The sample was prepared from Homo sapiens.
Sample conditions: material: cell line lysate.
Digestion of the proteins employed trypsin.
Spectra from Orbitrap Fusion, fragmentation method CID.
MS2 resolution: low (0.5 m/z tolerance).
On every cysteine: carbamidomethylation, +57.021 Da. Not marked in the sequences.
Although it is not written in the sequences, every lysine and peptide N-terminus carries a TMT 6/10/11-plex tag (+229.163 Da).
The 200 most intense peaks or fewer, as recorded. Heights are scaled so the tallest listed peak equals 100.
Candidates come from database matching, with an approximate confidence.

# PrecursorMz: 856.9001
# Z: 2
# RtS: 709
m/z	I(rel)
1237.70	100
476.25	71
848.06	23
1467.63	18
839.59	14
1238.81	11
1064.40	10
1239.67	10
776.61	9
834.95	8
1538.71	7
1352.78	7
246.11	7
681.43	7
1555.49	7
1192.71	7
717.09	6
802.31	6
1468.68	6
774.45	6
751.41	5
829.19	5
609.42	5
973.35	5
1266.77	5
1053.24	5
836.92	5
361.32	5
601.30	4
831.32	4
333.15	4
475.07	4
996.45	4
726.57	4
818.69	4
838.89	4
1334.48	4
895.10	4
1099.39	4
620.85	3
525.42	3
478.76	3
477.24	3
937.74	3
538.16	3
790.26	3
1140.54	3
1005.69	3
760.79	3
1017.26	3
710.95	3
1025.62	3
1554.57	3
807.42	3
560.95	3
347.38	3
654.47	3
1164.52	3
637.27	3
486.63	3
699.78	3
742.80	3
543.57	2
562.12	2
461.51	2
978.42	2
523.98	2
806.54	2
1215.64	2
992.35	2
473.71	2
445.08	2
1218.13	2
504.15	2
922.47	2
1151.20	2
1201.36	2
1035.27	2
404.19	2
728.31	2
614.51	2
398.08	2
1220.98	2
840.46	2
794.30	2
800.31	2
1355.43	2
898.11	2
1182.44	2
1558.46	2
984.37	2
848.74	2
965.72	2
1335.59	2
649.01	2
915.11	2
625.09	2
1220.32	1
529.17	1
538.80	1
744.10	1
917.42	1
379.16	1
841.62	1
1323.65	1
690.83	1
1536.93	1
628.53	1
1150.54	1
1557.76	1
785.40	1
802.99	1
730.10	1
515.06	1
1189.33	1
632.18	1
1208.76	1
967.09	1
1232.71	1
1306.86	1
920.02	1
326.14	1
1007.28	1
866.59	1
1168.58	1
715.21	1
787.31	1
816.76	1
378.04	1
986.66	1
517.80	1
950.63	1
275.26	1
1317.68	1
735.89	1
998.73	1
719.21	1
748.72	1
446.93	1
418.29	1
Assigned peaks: y2 (246.11); y8 (996.45); y10 (1140.54); y11 (1237.70); b2 (476.25); b8 (1064.40); b9 (1192.71); b11 (1467.63); b12 (1538.71); y4-NH3 (504.15); y8-H2O (978.42); a1 (333.15); p-H2O²⁺ (848.06); b2 13C (477.24); y11 13C (1238.81); b11 13C (1468.68)
Best hit: MDPSGTFVQCDAR (0.99)
PTMs: only the fixed ones
Elemental formula: C68[13C]4H114N19[15N]O24S2
Calculated mass: 1711.7861 Da
Precursor error: -0.3 ppm
Intensity explained: 46%
Bond coverage: 7 of 12
Order taken from the database: M1-D2, S4-G5, T6-V8, C10-D11